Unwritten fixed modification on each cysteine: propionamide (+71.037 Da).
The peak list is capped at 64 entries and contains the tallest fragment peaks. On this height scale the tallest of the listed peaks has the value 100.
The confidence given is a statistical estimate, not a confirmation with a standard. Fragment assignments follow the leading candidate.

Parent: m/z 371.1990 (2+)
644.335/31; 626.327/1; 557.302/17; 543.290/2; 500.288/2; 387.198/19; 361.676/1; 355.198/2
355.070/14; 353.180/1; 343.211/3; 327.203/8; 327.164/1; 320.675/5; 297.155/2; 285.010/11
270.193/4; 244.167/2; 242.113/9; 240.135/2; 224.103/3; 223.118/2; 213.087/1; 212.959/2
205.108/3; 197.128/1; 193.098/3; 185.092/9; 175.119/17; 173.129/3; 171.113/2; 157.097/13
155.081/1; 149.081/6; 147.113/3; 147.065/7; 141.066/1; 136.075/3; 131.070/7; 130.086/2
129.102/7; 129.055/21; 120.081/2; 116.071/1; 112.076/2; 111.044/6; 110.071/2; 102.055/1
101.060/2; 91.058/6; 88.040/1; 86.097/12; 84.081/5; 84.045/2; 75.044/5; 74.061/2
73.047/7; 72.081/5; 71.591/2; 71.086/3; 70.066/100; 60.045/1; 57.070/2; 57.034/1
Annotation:
| m/z | ion |
|---|---|
| 175.119 | y1 +R |
| 387.198 | y3 +PD |
| 557.302 | y5 +GI |
| 644.335 | y6 +S |
| 185.092 | b2 +PS |
| 242.113 | b3 +G |
| 355.198 | b4 +I |
| 626.327 | y6-H2O |
| 224.103 | b3-H2O |
| 157.097 | a2 |
| 327.203 | a4 |
| 171.113 | int. GI |
| 213.087 | int. PD |
| 60.045 | Imm-S |
| 70.066 | Imm-P |
| 86.097 | Imm-L/I |
| 88.040 | Imm-D |
Candidates, best first:
1. PSGIPDR	very likely, 95%
Modifications: none
Calculated monoisotopic mass: 740.3817 Da
Error: +2.3 ppm
Share of listed intensity explained: 58%
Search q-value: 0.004
Neutral mass: 740.383 Da

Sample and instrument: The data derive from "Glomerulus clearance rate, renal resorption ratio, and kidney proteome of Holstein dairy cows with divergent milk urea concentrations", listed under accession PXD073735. This sample is of Bos taurus origin. Kidney cortex and medulla powder was lysed, separated by SDS-PAGE, and each lane cut into 10 slices for in-gel trypsin digestion. Peptides were run on EASY-nLC 1200 C18 nanoLC with a Q Exactive HF Orbitrap; slice data merged per animal. The sample: strain: German Holstein; material: kidney cortex and medulla; medium: total mixed ration, 15% crude protein. Enzyme used for proteolysis: trypsin. Data were collected on Q Exactive HF.